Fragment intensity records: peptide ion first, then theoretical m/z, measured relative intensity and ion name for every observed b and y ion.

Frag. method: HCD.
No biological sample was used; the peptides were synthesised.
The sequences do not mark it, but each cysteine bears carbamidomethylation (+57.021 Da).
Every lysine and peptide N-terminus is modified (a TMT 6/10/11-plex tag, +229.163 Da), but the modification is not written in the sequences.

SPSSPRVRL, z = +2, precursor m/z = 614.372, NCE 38
-----
548.825|10000 [b(8)++]
317.202|4597 [b(1)]
911.542|1840 [y(8)]
588.319|1379 [b(4)]
421.240|804 [b(6)++]
456.275|690 [y(8)++]
387.271|575 [y(3)]
501.287|575 [b(3)]
288.203|460 [y(2)]
640.425|345 [y(5)]
470.774|115 [b(7)++]
727.457|115 [y(6)]
814.489|115 [y(7)]
-----

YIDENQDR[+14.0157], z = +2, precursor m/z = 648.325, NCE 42
-----
189.135|10000 [y(1)]
621.345|4700 [b(3)]
393.234|4600 [b(1)]
675.306|3101 [y(5)]
506.318|1801 [b(2)]
750.387|1700 [b(4)]
546.263|1500 [y(4)]
903.417|1000 [y(7)]
790.333|900 [y(6)]
864.430|900 [b(5)]
1107.516|600 [b(7)]
304.162|400 [y(2)]
432.220|400 [y(3)]
992.489|300 [b(6)]
-----

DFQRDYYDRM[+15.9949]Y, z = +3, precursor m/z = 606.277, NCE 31
-----
666.807|10000 [b(8)++]
345.197|5566 [b(1)]
446.230|4204 [b(5)++]
492.266|3069 [b(2)]
620.324|2386 [b(3)]
182.081|1704 [y(1)]
763.308|1704 [y(5)]
388.716|1591 [b(4)++]
609.293|1591 [b(7)++]
485.218|1364 [y(3)]
527.761|1364 [b(6)++]
926.371|568 [y(6)]
329.117|341 [y(2)]
1041.398|341 [y(7)]
-----

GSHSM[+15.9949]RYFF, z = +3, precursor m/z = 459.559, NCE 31
-----
374.224|10000 [b(2)]
256.145|7378 [b(3)++]
166.086|6392 [y(1)]
451.229|3606 [b(6)++]
511.283|3606 [b(3)]
866.387|3115 [y(6)]
299.661|2788 [b(4)++]
632.319|2622 [y(4)]
532.761|1803 [b(7)++]
287.192|1476 [b(1)]
606.295|1476 [b(8)++]
779.354|1311 [y(5)]
313.155|1147 [y(2)]
598.315|656 [b(4)]
-----

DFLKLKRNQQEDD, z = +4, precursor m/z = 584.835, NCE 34
-----
478.321|10000 [b(6)+++]
345.197|9702 [b(1)]
664.714|8701 [y(12)+++]
134.045|5898 [y(1)]
481.807|5801 [b(4)++]
249.072|5601 [y(2)]
568.369|3701 [b(8)+++]
611.056|3301 [b(9)+++]
492.266|3101 [b(2)]
530.355|3101 [b(7)+++]
696.756|1700 [b(11)+++]
538.349|1500 [b(5)++]
735.098|1500 [b(12)+++]
615.691|1000 [y(11)+++]
653.742|800 [b(10)+++]
506.173|600 [y(4)]
577.997|600 [y(10)+++]
378.114|500 [y(3)]
-----

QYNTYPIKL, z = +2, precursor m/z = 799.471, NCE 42
-----
358.229|10000 [b(1)]
699.497|8901 [y(4)]
635.335|5698 [b(3)]
736.383|5498 [b(4)]
489.360|5200 [y(2)]
899.446|3101 [b(5)]
521.292|3000 [b(2)]
862.560|1300 [y(5)]
602.444|1000 [y(3)]
963.608|400 [y(6)]
1077.651|400 [y(7)]
1109.583|400 [b(7)]
996.499|300 [b(6)]
733.924|200 [b(8)++]
1240.714|200 [y(8)]
-----

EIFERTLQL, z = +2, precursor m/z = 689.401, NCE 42
-----
359.213|10000 [b(1)]
619.365|7798 [b(3)]
472.297|7402 [b(2)]
748.408|5200 [b(4)]
906.504|4199 [y(7)]
1019.588|3601 [y(8)]
452.758|3000 [b(5)++]
623.853|1899 [b(8)++]
260.160|1500 [y(2)]
132.102|1400 [y(1)]
559.824|1100 [b(7)++]
503.282|700 [b(6)++]
759.436|600 [y(6)]
-----